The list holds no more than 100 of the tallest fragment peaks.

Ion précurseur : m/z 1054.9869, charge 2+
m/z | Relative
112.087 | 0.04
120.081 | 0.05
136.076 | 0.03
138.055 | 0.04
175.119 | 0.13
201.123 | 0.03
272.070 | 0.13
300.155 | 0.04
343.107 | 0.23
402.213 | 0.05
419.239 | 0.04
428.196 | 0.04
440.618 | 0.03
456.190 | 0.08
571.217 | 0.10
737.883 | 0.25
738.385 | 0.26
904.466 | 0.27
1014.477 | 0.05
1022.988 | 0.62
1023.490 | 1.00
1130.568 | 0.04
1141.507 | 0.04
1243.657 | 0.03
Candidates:
1. C(cam)Q(-nh3)ALDM(ox)MISRPPGFSPFR (prob. 0.25)
2. C(cam)Q(-nh3)ALDMM(ox)ISRPPGFSPFR (prob. 0.15)
Marked peaks for the first candidate:
m/z 112.087: Imm-R-NH3
m/z 120.081: Imm-F
m/z 175.119: y1
m/z 272.070: b2
m/z 300.155: internal ALD
m/z 343.107: b3
m/z 402.213: y3-NH3
m/z 419.239: y3
m/z 428.196: a4
m/z 456.190: b4
m/z 571.217: b5
m/z 904.466: y8
m/z 1022.988: precursor-CH4SO^2
m/z 1023.490: precursor-CH4SO^2 13C
m/z 1130.568: y10-NH3
m/z 1141.507: b10-CH4SO
m/z 1243.657: y11-NH3

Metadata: The sample under study is from Rattus norvegicus. Enzymatic digestion was performed using trypsin.